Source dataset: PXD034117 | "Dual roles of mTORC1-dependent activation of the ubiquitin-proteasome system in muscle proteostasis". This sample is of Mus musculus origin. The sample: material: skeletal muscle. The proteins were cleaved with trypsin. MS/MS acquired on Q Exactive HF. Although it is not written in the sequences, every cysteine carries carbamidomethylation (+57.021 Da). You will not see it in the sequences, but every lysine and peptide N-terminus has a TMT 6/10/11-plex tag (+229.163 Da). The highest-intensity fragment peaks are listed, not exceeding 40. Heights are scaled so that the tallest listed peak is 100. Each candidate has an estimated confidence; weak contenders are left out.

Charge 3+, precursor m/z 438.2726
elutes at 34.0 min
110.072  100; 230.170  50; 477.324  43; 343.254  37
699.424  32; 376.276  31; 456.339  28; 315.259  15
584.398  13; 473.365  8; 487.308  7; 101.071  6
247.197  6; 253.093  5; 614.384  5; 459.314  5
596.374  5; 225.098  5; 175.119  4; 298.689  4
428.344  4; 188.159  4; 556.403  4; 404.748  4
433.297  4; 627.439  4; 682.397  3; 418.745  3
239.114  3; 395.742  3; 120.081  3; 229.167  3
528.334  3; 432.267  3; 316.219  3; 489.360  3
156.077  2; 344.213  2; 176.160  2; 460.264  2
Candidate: LLQDHTK
Confidence in the match: 0.99
Modified residues: only the fixed ones
Formula: C53[13C]8H103N13[15N]2O16
Calculated mass: 1311.7916 Da
Error: +3.3 ppm
Matched intensity: 86%
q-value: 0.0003
Organism: Mus musculus
Residues whose order the peaks leave open: none
Assignments:
101.071: imm. Q
110.072: imm. H
225.098: internal-DH-CO
230.170: whole tag
239.114: internal-HT
253.093: internal-DH
298.689: y3-H2O++
315.259: a1+
343.254: b1+
376.276: y1+
418.745: b5++
428.344: a2+
432.267: p-H2O+++
456.339: b2+
459.314: y2-H2O+
460.264: b6-H2O++
477.324: y2+
556.403: a3+
584.398: b3+
596.374: y3-H2O+
614.384: y3+
682.397: b4-NH3+
699.424: b4+